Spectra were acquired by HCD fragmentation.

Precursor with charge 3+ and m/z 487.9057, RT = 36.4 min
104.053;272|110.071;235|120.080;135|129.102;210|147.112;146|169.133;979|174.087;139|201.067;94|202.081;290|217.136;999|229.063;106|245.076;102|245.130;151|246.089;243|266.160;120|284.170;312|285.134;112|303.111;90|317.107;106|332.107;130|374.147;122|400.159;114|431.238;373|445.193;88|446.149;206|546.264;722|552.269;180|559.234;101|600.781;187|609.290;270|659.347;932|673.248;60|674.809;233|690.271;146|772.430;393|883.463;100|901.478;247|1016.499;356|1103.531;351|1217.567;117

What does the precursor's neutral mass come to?
Using (m/z − 1.00728) × 3, the mass is 1460.695 Da.

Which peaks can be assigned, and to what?
147.11 -> y1 +K | 284.17 -> y2 +H | 431.24 -> y3 +F | 546.26 -> y4 +D | 659.35 -> y5 +I | 772.43 -> y6 +I | 901.48 -> y7 +E | 1016.50 -> y8 +D | 1103.53 -> y9 +S | 552.27 -> y9^2 | 1217.57 -> y10 +N | 609.29 -> y10^2 | 674.81 -> y11^2 +M | 245.13 -> b2 +IM | 690.27 -> b6 | 129.10 -> y1-H2O | 266.16 -> y2-H2O | 883.46 -> y7-H2O | 600.78 -> y10-NH3^2 | 673.25 -> b6-NH3 | 217.14 -> a2 | 174.09 -> int(NS-CO) | 202.08 -> int(NS) | 245.08 -> int(DE) | 246.09 -> int(MN) | 285.13 -> int(FH) | 317.11 -> int(NSD) | 332.11 -> int(SDE) | 400.16 -> int(DFH) | 445.19 -> int(SDEI) | 446.15 -> int(NSDE) | 104.05 -> immonium M | 110.07 -> immonium H | 120.08 -> immonium F

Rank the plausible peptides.
IMNSDEIIDFHK [confident]

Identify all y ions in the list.
y1, y2, y3, y4, y5, y6, y7, y8, y9, y10 and y11.

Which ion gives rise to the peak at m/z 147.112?
The ion y1 gives the peak at m/z 147.112; it corresponds to the last residue (K), charge 1+.